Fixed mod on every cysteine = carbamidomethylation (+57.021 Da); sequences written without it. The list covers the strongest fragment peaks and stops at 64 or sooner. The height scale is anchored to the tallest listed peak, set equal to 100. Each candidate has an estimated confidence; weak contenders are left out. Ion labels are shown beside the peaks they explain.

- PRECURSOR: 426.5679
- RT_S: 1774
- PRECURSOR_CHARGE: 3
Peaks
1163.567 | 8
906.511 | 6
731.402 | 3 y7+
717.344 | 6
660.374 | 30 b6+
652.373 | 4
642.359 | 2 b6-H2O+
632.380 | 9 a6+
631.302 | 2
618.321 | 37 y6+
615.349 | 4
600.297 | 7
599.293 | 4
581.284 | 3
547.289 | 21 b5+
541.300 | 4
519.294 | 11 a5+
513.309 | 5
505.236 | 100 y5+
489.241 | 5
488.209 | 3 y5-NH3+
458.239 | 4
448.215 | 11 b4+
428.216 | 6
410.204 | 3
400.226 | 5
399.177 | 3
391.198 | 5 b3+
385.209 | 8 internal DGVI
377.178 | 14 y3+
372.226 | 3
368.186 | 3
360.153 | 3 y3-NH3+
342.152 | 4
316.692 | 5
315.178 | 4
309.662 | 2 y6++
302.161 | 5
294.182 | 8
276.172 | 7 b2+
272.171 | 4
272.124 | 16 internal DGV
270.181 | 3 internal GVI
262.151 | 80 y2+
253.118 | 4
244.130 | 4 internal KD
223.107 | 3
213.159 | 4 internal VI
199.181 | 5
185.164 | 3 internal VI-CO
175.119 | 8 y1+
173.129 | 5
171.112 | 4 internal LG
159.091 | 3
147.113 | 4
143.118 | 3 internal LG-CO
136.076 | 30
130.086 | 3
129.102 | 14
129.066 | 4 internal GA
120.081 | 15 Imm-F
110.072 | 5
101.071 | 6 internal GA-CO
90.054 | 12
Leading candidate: FKDGVILGADSR
Posterior probability: 99%
Next best: nothing close
Modified residues: none | Calculated monoisotopic mass: 1276.6776 Da | Mass error: +3.4 ppm | Share of listed intensity explained: 67% | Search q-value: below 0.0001 | Protein: Proteasome subunit beta (SMACR_08650, A0A8S8ZKE0) | Position in protein: 37-48 | Organism: Sordaria macrospora | Precursor neutral mass: 1276.682 Da | Stretches of unproven order: F1-K2, G8-A9

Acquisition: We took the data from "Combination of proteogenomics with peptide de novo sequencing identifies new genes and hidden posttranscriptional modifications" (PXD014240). The sample was taken from Sordaria macrospora. The sample: strain: R19027 (wild type); genotype: wild type; genome: PRJNA391581; material: mycelium; time: 7 days; medium: BMM liquid medium; method: trypsin digestion, pH 8. The protein sample was treated with trypsin for digestion.